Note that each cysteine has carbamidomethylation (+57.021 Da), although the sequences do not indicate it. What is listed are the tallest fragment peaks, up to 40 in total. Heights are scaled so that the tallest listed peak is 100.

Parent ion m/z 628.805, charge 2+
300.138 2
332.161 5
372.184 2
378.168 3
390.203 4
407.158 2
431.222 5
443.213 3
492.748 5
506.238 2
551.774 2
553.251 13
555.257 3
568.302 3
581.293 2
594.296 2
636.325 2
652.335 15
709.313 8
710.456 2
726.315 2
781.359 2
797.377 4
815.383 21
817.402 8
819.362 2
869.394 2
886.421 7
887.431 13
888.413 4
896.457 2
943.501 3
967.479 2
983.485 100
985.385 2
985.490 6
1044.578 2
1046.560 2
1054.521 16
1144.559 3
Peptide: AMAPAYVYDQK (very strong)
Mods: none; Formula: C57H85N13O17S; Theoretical neutral mass: 1255.5907 Da; Explained intensity: 69%; Cleavages seen: 7 of 10; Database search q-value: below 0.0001; Neutral mass: 1255.595 Da
Ions assigned: MAP internal at 300.138, PAY internal at 332.161, y3-H2O at 372.184, VYD internal at 378.168, y3 at 390.203, YDQ internal at 407.158, y4 at 553.251, PAYVY internal at 594.296, y5 at 652.335, y6-H2O at 797.377, y6 at 815.383, y7-NH3 at 869.394, y7 at 886.421, y8 at 983.485, y9 at 1054.521

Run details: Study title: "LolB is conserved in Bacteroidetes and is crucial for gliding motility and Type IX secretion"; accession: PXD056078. Organism(s): Flavobacterium johnsoniae. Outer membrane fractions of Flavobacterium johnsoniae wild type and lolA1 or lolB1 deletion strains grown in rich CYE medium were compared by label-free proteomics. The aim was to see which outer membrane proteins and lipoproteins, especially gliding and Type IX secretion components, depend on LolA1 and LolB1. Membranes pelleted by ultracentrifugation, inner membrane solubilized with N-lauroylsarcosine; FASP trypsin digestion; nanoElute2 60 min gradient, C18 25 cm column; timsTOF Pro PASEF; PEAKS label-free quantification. Protein digestion was performed with trypsin. MS/MS acquired on timsTOF Pro.